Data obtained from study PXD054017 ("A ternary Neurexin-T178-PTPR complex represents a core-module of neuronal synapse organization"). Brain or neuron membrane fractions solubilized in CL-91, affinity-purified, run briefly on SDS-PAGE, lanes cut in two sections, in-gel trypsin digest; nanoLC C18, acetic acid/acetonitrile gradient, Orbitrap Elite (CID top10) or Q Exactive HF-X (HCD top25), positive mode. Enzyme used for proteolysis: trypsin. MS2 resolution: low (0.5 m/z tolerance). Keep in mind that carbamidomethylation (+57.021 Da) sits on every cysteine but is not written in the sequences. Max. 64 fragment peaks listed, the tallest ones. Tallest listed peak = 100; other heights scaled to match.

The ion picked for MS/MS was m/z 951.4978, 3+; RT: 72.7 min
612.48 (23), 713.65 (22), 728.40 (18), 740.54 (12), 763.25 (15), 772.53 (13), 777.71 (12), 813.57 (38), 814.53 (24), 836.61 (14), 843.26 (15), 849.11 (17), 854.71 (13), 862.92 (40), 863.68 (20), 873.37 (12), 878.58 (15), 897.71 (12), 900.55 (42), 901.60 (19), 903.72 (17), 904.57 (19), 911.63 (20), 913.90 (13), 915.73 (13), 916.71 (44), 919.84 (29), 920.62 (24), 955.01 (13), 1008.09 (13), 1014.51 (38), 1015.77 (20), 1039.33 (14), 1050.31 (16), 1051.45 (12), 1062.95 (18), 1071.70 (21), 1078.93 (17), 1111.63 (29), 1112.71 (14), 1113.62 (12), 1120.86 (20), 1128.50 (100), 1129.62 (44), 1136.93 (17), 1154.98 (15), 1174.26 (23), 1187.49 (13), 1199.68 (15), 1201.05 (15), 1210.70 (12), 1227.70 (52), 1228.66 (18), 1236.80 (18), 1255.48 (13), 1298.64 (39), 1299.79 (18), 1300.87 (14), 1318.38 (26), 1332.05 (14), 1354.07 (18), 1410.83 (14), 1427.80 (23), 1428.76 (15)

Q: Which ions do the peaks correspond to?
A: b5 612.48; b12^2 713.65; y6 728.40; b6 740.54; b14^2 813.57; b15^2 862.92; y8 900.55; y8 isotope 901.60; y9 1014.51; b9 1071.70; y10 1128.50; y10 isotope 1129.62; b20^2 1136.93; b10 1199.68; y11 1227.70; y11 isotope 1228.66; b22^2 1236.80; y12 or y23^2 1298.64; b23^2 1318.38; b24^2 or y24-18^2 1354.07; y13 1427.80; y13 isotope 1428.76

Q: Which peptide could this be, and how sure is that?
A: KQEIIKTTEQLIEAVNNGDFEAYAK
Probability: 0.99

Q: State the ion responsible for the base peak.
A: The ion observed at m/z 1128.50 is y10. It represents the last 10 residues (NNGDFEAYAK), charge 1+.